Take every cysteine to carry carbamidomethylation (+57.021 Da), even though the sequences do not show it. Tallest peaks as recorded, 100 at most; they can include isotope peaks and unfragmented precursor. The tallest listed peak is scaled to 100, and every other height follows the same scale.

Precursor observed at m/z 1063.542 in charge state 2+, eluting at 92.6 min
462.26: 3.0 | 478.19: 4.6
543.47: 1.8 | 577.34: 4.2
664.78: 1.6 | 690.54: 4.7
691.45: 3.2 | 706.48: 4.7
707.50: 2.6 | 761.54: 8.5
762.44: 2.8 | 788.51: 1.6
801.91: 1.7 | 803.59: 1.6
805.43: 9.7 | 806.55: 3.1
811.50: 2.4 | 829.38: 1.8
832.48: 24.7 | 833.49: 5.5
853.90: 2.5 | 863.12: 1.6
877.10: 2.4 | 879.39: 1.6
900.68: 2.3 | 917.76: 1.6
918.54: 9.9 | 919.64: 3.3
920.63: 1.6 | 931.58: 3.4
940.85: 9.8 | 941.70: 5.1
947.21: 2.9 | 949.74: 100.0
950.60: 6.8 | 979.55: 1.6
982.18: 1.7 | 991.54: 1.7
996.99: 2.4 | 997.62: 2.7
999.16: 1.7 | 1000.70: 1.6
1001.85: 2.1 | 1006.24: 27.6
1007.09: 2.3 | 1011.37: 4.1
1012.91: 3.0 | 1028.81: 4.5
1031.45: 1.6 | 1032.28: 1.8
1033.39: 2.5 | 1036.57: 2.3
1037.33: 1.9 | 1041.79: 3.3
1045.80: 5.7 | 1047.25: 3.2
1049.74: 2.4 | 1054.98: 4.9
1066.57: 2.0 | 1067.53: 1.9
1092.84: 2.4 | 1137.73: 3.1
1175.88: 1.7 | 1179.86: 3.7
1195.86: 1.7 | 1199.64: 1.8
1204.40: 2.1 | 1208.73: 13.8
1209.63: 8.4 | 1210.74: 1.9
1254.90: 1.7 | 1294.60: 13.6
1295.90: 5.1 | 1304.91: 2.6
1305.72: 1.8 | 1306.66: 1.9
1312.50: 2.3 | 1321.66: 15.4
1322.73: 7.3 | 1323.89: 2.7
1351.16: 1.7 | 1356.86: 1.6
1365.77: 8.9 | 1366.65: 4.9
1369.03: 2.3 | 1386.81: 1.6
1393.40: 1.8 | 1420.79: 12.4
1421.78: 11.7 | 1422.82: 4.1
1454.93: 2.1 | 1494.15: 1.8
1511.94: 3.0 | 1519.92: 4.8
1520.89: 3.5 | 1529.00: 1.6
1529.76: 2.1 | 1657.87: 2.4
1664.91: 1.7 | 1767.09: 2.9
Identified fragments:
| m/z | ion |
|---|---|
| 462.26 | y4 |
| 577.34 | y5 +D |
| 761.54 | y7 +PS |
| 832.48 | y8 +A |
| 1208.73 | y11 +FND |
| 1321.66 | y12 +I |
| 1420.79 | y13 +V |
| 1519.92 | y14 +V |
| 949.74 | y18++ |
| 1006.24 | y19++ +I |
| 706.48 | b7 |
| 805.43 | b8 +V |
| 918.54 | b9 +I |
| 1179.86 | b11 +FN |
| 1294.60 | b12 +D |
| 1365.77 | b13 +A |
| 940.85 | y18-H2O++ |
| 900.68 | b9-H2O |
| 707.50 | b7 iso1 |
| 762.44 | y7 iso1 |
| 806.55 | b8 iso1 |
| 833.49 | y8 iso1 |
| 919.64 | b9 iso1 |
| 1209.63 | y11 iso1 |
| 1322.73 | y12 iso1 |
| 1366.65 | b13 iso1 |
| 1421.78 | y13 iso1 |
| 1520.89 | y14 iso1 |
Sequence: DIPGSHVVIFNDAPSDTTIK (prob. 99%)
Formula: C94H148N24O32
Calculated monoisotopic mass: 2125.0691 Da
Backbone bonds with an ion: 11 of 19
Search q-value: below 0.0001
Source protein: Rqc2 homolog RqcH (rqcH, A0A0H3K7Q0)

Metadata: Organism: Staphylococcus aureus subsp. aureus str. Newman. The sample: strain: Newman; material: cells; medium: chemically defined medium without methionine; treatment: methionine addition after methionine deprivation; dose: 10 mM methionine; time: 240 min after methionine addition; method: Orbitrap Elite, label-free. The digest was prepared with trypsin. MS/MS fragmentation: CID. Fragment tolerance: 0.5 m/z.